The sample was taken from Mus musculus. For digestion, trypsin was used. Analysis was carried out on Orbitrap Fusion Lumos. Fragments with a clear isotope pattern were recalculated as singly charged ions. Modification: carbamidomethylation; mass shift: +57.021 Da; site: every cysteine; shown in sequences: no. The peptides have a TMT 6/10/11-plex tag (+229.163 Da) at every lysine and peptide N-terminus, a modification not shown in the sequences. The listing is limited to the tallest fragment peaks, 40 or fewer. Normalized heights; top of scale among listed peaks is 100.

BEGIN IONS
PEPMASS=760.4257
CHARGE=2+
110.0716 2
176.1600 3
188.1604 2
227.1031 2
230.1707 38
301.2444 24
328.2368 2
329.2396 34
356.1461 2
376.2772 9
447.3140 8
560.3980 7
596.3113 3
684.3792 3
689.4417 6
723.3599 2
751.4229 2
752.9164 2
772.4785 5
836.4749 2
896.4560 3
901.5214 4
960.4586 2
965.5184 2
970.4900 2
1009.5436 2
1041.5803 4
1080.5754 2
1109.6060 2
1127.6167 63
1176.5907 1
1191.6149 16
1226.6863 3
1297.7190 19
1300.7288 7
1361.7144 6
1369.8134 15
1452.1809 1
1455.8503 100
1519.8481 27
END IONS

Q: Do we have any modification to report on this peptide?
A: Yes, record oxidation on M5.

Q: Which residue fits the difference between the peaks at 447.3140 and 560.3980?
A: The interval measures 113.0840 and matches leucine or isoleucine (L/I), residue mass 113.0841.

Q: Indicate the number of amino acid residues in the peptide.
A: 9 amino acid residues.

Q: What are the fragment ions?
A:
| m/z | ion |
|---|---|
| 230.1707 | intact tag |
| 301.2444 | a1 |
| 329.2396 | b1 |
| 356.1461 | PEE internal |
| 376.2772 | y1 |
| 447.3140 | y2 |
| 560.3980 | y3 |
| 596.3113 | y8^2 |
| 684.3792 | b4 |
| 689.4417 | y4 |
| 751.4229 | p-H2O^2 |
| 772.4785 | y5-CH4SO |
| 836.4749 | y5 |
| 896.4560 | b6-CH4SO |
| 901.5214 | y6-CH4SO |
| 960.4586 | b6 |
| 965.5184 | y6 |
| 1009.5436 | b7-CH4SO |
| 1080.5754 | b8-CH4SO |
| 1127.6167 | y8-CH4SO |
| 1191.6149 | y8 |
| 1519.8481 | p |

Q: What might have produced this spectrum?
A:
1. VPEEM(ox)ELAK (almost certain)